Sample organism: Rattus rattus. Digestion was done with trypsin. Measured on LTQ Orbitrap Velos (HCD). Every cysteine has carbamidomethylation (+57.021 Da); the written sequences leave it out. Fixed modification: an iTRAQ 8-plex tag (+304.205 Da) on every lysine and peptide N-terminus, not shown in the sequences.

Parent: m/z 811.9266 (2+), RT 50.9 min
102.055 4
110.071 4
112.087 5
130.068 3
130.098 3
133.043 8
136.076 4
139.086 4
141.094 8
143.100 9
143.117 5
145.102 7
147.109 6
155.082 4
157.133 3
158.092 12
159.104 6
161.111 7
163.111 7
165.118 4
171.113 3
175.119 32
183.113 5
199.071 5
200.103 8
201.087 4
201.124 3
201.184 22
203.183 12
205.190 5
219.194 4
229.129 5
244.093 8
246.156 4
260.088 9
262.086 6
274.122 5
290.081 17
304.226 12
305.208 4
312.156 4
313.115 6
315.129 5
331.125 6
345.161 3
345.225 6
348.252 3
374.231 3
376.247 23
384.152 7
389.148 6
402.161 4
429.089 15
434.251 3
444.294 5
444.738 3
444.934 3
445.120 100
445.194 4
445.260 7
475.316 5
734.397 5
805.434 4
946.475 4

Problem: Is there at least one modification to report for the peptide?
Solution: No, nothing to report.

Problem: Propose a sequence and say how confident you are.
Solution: AVSDGAALCEVAR
Probability correct: 0.99

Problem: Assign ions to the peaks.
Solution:
  102.055 immonium E
  112.087 immonium R-17
  133.043 immonium C(cam)
  158.092 y1-17
  175.119 y1
  229.129 y2-17
  246.156 y2
  305.208 cleaved tag
  345.225 y3
  348.252 a1
  376.247 b1
  475.316 b2
  734.397 b5
  805.434 b6
  946.475 y9

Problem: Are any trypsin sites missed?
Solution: None present.

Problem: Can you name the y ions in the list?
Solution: y1, y2, y3 and y9.

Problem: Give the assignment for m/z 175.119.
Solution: Ion y1 is the peak at m/z 175.119: the last residue (R), charge 1+.